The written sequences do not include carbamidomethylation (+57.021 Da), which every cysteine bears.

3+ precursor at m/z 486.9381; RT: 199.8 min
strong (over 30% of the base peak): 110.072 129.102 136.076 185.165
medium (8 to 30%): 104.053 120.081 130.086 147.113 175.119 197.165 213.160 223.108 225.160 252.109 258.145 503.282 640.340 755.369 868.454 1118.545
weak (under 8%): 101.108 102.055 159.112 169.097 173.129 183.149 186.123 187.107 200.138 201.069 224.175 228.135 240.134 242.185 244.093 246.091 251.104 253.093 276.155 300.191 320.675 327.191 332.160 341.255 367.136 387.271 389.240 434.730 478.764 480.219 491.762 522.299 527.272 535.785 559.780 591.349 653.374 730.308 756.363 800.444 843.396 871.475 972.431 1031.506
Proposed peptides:
#1 KLVSYLDHNLEK, probability 99%
Chemical formula: C66H107N17O20
Error: +3.2 ppm
Bond coverage: 9 of 11
Residues the ladder does not order: K1-L2, S4-Y5
Assignments: 101.108 -> a1; 102.055 -> imm(E); 110.072 -> imm(H); 129.102 -> y1-H2O; 130.086 -> y1-NH3; 136.076 -> imm(Y); 147.113 -> y1; 159.112 -> int(VS-CO); 169.097 -> int(VS-H2O); 185.165 -> int(LV-CO); 187.107 -> int(VS); 200.138 -> int(NL-CO); 213.160 -> int(LV); 223.108 -> int(SY-CO); 224.175 -> b2-H2O; 225.160 -> b2-NH3; 228.135 -> int(NL); 242.185 -> b2; 251.104 -> int(SY); 252.109 -> int(HN); 253.093 -> int(DH); 258.145 -> y2-H2O; 276.155 -> y2; 300.191 -> int(LVS); 320.675 -> y5^2; 341.255 -> b3; 367.136 -> int(DHN); 389.240 -> y3; 434.730 -> y7^2; 478.764 -> b8^2; 480.219 -> int(LDHN); 503.282 -> y4; 527.272 -> b9-NH3^2; 535.785 -> b9^2; 559.780 -> y9^2; 591.349 -> b5; 640.340 -> y5; 755.369 -> y6; 868.454 -> y7; 1118.545 -> y9

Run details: Taxon: Felis catus. Conditions of this sample: material: brain tissue; health: healthy. The sample was digested using trypsin. Fragment spectra were generated by HCD and measured on Q Exactive HF.